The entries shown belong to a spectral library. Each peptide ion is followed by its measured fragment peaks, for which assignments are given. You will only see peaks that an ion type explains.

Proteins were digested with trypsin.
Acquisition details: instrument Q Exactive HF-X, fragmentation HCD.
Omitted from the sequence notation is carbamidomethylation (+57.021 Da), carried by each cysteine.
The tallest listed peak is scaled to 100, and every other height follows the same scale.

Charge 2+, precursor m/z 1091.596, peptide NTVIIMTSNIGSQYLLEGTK
m/z 315.171 | h 100 | ann b3;
m/z 428.257 | h 92 | ann b4;
m/z 1095.583 | h 78 | ann y10;
m/z 216.101 | h 42 | ann b2;
m/z 297.160 | h 38 | ann b3-H2O;
m/z 1510.802 | h 38 | ann y14;
m/z 1641.842 | h 37 | ann y15;
m/z 1409.748 | h 32 | ann y13;
m/z 541.346 | h 30 | ann b5;
m/z 434.231 | h 26 | ann y4;
m/z 305.186 | h 25 | ann y3;
m/z 1038.563 | h 22 | ann y9;
m/z 1754.931 | h 22 | ann y16;
m/z 287.176 | h 22 | ann a3;
m/z 1322.716 | h 21 | ann y12;
m/z 1208.664 | h 20 | ann y11;
m/z 1087.594 | h 14 | ann b10;
m/z 523.334 | h 13 | ann b5-H2O;
m/z 198.090 | h 13 | ann b2-H2O;
m/z 147.115 | h 12 | ann y1;
m/z 823.464 | h 12 | ann y7;
m/z 227.179 | h 11 | ann internal II;
m/z 672.391 | h 10 | ann b6;
m/z 199.184 | h 10 | ann internal II-CO;
m/z 129.104 | h 9 | ann y1-H2O;
m/z 410.247 | h 9 | ann b4-H2O;
m/z 951.523 | h 8 | ann y8;
m/z 228.137 | h 8 | ann internal NI;
m/z 773.426 | h 7 | ann b7;
m/z 136.078 | h 7 | ann imm Y;
m/z 213.163 | h 7 | ann internal VI;
m/z 655.358 | h 7 | ann b6-NH3;
m/z 1623.821 | h 7 | ann y15-H2O;
m/z 956.496 | h 7 | ann b9-H2O;
m/z 416.220 | h 7 | ann y4-H2O;
m/z 188.105 | h 7 | ann a2;
m/z 755.418 | h 6 | ann b7-H2O;
m/z 524.321 | h 6 | ann b5-NH3;
m/z 1867.994 | h 6 | ann y17;
m/z 513.344 | h 6 | ann a5;
m/z 1493.766 | h 6 | ann y14-NH3;
m/z 654.371 | h 6 | ann b6-H2O;
m/z 411.233 | h 5 | ann b4-NH3
How sure: 0.99

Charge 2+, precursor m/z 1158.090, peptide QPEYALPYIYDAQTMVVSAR
m/z 1613.822 | h 100 | ann y14;
m/z 1149.089 | h 79 | ann precursor-H2O 2+;
m/z 572.244 | h 68 | ann b5-NH3;
m/z 501.205 | h 51 | ann b4-NH3;
m/z 1240.616 | h 23 | ann y11;
m/z 338.139 | h 22 | ann b3-NH3;
m/z 684.346 | h 20 | ann b6-H2O;
m/z 702.356 | h 17 | ann b6;
m/z 962.520 | h 17 | ann y9;
m/z 685.333 | h 11 | ann b6-NH3;
m/z 589.268 | h 11 | ann b5;
m/z 1726.920 | h 11 | ann y15;
m/z 571.258 | h 10 | ann b5-H2O;
m/z 1077.548 | h 9 | ann y10;
m/z 208.111 | h 8 | ann b2-H2O;
m/z 1353.703 | h 8 | ann y12;
m/z 333.193 | h 8 | ann y3;
m/z 807.419 | h 8 | ann y14 2+;
m/z 261.127 | h 8 | ann internal PY;
m/z 461.209 | h 7 | ann internal PEYA;
m/z 432.264 | h 6 | ann y4;
m/z 364.156 | h 6 | ann internal EYA;
m/z 574.295 | h 6 | ann internal PEYAL;
m/z 355.165 | h 6 | ann b3;
m/z 1516.761 | h 6 | ann y13;
m/z 374.212 | h 5 | ann internal LPY;
m/z 763.423 | h 5 | ann y7;
m/z 674.360 | h 5 | ann a6;
m/z 293.117 | h 5 | ann internal EY;
m/z 1797.954 | h 5 | ann y16;
m/z 500.221 | h 5 | ann b4-H2O;
m/z 531.336 | h 4 | ann y5;
m/z 390.169 | h 4 | ann internal PEY;
m/z 337.154 | h 4 | ann b3-H2O;
m/z 233.132 | h 4 | ann internal PY-CO;
m/z 175.121 | h 4 | ann y1;
m/z 863.953 | h 4 | ann y15 2+;
m/z 136.077 | h 3 | ann imm Y;
m/z 227.106 | h 3 | ann internal PE;
m/z 662.374 | h 3 | ann y6;
m/z 226.122 | h 3 | ann b2;
m/z 652.304 | h 3 | ann internal PYIYD;
m/z 1335.654 | h 3 | ann b11-H2O;
m/z 209.095 | h 3 | ann b2-NH3;
m/z 265.121 | h 3 | ann internal EY-CO;
m/z 891.475 | h 3 | ann y8
How sure: 0.99

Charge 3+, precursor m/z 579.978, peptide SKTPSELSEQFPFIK
m/z 147.115 | h 100 | ann y1;
m/z 120.083 | h 95 | ann imm F;
m/z 129.104 | h 93 | ann y1-H2O;
m/z 504.325 | h 87 | ann y4;
m/z 651.396 | h 44 | ann y5;
m/z 130.088 | h 42 | ann y1-NH3;
m/z 630.317 | h 34 | ann b6;
m/z 995.534 | h 32 | ann y8;
m/z 612.308 | h 28 | ann b6-H2O;
m/z 216.137 | h 28 | ann b2;
m/z 812.425 | h 27 | ann b8-H2O;
m/z 779.456 | h 26 | ann y6;
m/z 102.057 | h 23 | ann imm E;
m/z 908.500 | h 20 | ann y7;
m/z 711.372 | h 19 | ann y12 2+;
m/z 762.431 | h 19 | ann y6-NH3
How sure: 0.90